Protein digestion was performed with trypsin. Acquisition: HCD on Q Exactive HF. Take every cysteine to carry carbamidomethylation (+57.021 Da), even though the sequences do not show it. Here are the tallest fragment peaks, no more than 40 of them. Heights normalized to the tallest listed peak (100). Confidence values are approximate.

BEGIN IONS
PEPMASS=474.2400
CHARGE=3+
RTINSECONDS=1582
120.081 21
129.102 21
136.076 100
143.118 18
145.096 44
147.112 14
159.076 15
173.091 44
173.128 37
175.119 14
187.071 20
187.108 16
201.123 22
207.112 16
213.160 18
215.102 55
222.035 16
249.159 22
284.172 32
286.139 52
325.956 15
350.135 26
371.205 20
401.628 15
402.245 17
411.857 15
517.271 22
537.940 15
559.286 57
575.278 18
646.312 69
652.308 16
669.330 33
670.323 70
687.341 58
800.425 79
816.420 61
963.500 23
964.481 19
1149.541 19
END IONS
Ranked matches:
- ATVDAYLQSTSHK (very strong)
Chemical formula: C61H97N17O22; Monoisotopic mass: 1419.6994 Da; Explained intensity: 69%; Bond coverage: 9 of 12; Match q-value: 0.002
Matched peaks: 147.112 y1, 284.172 y2, 371.205 y3, 559.286 y5, 687.341 y6, 800.425 y7, 963.500 y8, 1149.541 y10, 575.278 y10 2+, 173.091 b2, 129.102 y1-H2O, 669.330 y6-H2O, 670.323 y6-NH3, 145.096 a2, 159.076 DA-CO internal, 173.128 TV-CO internal, 187.071 DA internal, 187.108 VD-CO internal, 201.123 TV internal, 215.102 VD internal, 286.139 VDA internal, 350.135 DAY internal, 136.076 imm. Y